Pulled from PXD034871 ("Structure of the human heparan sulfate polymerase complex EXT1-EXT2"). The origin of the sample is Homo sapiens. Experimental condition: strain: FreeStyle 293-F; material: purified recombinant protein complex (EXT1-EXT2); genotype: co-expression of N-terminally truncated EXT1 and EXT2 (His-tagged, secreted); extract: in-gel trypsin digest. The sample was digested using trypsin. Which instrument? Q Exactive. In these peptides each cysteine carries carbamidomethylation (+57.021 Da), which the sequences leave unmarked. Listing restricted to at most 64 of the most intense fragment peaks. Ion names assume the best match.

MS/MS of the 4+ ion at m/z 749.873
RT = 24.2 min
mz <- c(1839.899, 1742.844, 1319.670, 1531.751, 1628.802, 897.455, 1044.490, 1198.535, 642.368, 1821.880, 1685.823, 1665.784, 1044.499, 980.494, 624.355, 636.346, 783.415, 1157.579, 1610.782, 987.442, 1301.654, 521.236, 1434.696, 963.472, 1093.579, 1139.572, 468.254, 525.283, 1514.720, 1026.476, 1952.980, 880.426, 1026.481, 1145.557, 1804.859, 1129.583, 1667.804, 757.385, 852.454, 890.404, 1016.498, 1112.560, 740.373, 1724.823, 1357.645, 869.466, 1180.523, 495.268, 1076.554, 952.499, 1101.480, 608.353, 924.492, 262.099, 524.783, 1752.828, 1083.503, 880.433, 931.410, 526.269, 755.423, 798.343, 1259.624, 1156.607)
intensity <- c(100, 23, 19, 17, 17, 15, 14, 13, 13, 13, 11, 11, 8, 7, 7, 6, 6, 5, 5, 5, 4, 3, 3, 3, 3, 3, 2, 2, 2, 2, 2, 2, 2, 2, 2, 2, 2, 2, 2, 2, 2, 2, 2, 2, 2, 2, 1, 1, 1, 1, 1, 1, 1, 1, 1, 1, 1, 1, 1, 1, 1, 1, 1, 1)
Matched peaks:
468.254  int DVPR
521.236  int PGGPPD
526.269  y4-NH3
608.353  a6
624.355  y5-H2O
636.346  b6
642.368  y5
740.373  y6-NH3
755.423  a7
783.415  b7
869.466  a8
880.433  b8-NH3
897.455  b8
924.492  y8-NH3
980.494  y26^3+
1016.498  a9
1026.481  b9-H2O
1044.490  b9
1093.579  b10-CH4SO
1129.583  a10
1139.572  b10-H2O
1156.607  y10
1157.579  b10
1301.654  y11-H2O
1319.670  y11
1434.696  y12
1514.720  y13-NH3
1531.751  y13
1610.782  y14-H2O
1628.802  y14
1667.804  y15-H2O
1685.823  y15
1724.823  y16-H2O
1742.844  y16
1821.880  y17-H2O
1839.899  y17
1952.980  y18
Potential peptides:
- GTNHLLFNM[Oxidation]LPGGPPDYNTALDVPRDR, probability 99%
Modified residues: oxidation on M9
Elemental formula: C131H202N38O41S
Intensity explained: 81%
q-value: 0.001
Source protein: Exostosin-2 (EXT2, Q93063)
Residues: 183-209
Organism: Homo sapiens
Measured neutral mass: 2995.463 Da
Order not shown by the fragments: T2-L6, N18-D22, V23-R27